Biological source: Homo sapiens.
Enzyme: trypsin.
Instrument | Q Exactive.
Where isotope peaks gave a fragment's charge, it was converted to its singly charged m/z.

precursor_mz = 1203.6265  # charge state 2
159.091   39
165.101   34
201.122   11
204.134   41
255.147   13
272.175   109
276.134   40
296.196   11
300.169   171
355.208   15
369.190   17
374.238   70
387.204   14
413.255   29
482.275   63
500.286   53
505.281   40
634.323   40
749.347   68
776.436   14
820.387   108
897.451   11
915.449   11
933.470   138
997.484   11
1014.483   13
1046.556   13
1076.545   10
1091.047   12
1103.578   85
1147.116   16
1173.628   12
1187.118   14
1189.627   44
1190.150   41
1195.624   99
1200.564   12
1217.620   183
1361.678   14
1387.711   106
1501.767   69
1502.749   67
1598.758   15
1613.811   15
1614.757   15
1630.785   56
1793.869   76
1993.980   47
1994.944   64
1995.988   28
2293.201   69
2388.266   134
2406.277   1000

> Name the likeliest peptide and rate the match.
1. WLISLYENGINGILADEMGLGK (99%)

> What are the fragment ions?
ion	m/z
y12	1217.620
b2	300.169
y9	933.470
a2	272.175
y8	820.387
y14	1387.711
y11	1103.578
y17	1793.869
y4	374.238
y15	1501.767
y7	749.347
b4-H2O	482.275
y16	1630.785
b4	500.286
y19	1993.980
b10	1189.627
y2	204.134
y5	505.281
y6	634.323
Imm-W	159.091
b3	413.255
b6	776.436
y10	1046.556
y9-H2O	915.449
y17(2+)	897.451
y19(2+)	997.484
int. IS	201.122
b9	1076.545

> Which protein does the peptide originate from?
SWI/SNF-related matrix-associated actin-dependent regulator of chromatin subfamily A member 5 (SMARCA5, O60264), residues 190 to 211.